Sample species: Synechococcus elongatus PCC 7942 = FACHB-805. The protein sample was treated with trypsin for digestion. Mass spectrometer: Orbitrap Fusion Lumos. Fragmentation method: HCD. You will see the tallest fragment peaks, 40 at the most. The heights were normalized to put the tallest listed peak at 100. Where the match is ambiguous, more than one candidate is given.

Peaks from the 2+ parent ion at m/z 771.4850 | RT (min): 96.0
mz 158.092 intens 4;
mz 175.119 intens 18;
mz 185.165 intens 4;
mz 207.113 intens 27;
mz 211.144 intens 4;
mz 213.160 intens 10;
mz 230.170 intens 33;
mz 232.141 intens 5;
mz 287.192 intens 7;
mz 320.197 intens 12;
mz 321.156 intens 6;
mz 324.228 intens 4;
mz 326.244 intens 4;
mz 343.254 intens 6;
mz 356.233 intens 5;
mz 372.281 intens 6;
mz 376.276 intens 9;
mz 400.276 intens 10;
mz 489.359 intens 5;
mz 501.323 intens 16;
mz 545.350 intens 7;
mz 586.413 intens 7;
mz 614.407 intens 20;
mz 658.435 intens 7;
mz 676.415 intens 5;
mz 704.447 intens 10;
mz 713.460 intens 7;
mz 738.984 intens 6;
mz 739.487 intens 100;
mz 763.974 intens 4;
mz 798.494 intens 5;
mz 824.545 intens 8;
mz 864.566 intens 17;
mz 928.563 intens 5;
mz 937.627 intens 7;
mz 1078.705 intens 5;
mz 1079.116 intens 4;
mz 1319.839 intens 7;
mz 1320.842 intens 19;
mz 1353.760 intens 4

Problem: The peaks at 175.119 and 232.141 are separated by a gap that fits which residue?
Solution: The residue mass of glycine (G) is 57.021, which matches the gap of 57.022.

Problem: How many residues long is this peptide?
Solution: It has 12 residues.

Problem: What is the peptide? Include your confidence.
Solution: [TMT6plex]-GLTIPILLLM[Oxidation]GR
How sure: confident, 99%

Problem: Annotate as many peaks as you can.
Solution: y1-NH3 = 158.092, y1 = 175.119, intact tag = 230.170, y2 = 232.141, b1 = 287.192, internal-IPI = 324.228, a2 = 372.281, b2 = 400.276, b3 = 501.323, a4 = 586.413, b4 = 614.407, p-CH4SO²⁺ = 739.487, b6 = 824.545, y8-CH4SO = 864.566, y8 = 928.563, b7 = 937.627, y10-CH4SO = 1078.705

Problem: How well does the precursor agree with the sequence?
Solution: Using the theoretical m/z of 771.4862, one obtains an error of -1.5 ppm.

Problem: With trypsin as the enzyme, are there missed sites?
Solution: No.

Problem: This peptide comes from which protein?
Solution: Response regulator NblR (nblR, O68523), residues 76 to 87.